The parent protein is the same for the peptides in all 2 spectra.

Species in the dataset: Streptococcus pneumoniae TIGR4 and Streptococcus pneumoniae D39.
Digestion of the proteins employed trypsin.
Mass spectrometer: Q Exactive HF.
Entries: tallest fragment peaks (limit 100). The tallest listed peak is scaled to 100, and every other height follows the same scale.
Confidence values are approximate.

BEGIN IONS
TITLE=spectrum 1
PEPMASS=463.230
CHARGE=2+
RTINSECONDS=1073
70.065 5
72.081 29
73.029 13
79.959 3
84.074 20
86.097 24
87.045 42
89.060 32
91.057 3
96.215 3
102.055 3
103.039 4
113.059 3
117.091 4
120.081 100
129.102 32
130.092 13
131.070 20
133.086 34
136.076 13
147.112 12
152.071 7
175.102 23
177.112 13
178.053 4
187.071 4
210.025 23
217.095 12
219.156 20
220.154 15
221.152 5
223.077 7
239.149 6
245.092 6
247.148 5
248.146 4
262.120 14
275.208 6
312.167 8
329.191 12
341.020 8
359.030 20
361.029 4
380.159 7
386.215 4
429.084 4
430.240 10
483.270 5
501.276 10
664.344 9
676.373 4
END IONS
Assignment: FNYATPGR
Reliability: 0.99
Assigned peaks:
- 329.191: y3 +PGR
- 430.240: y4 +T
- 501.276: y5 +A
- 664.344: y6 +Y
- 262.120: b2 +FN
- 312.167: y3-NH3
- 483.270: y5-H2O
- 245.092: b2-NH3
- 70.065: immonium P
- 120.081: immonium F
- 136.076: immonium Y

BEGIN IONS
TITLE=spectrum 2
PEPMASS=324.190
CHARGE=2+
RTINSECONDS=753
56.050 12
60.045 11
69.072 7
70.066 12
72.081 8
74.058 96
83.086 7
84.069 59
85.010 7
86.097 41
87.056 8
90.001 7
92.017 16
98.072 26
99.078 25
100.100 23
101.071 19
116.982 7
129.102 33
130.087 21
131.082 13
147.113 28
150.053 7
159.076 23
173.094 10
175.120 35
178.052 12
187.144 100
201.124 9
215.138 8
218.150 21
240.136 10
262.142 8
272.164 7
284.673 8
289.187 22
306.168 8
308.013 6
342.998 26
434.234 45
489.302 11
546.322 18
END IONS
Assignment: TGSLAAK
Reliability: 0.99
Assigned peaks:
- 147.113: y1 +K
- 218.150: y2 +A
- 289.187: y3 +A
- 489.302: y5 +SL
- 546.322: y6 +G
- 159.076: b2 +TG
- 129.102: y1-H2O
- 130.087: y1-NH3
- 201.124: y2-NH3
- 272.164: y3-NH3
- 131.082: a2
- 60.045: immonium S
- 86.097: immonium L/I

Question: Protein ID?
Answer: PTS system glucose-specific EIICBA component (exp5, P35595, Streptococcus pneumoniae).

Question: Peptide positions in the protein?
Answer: FNYATPGR (444-451), TGSLAAK (712-718).

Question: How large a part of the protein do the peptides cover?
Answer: The sequence coverage is 15 of 726 residues, equal to 2%.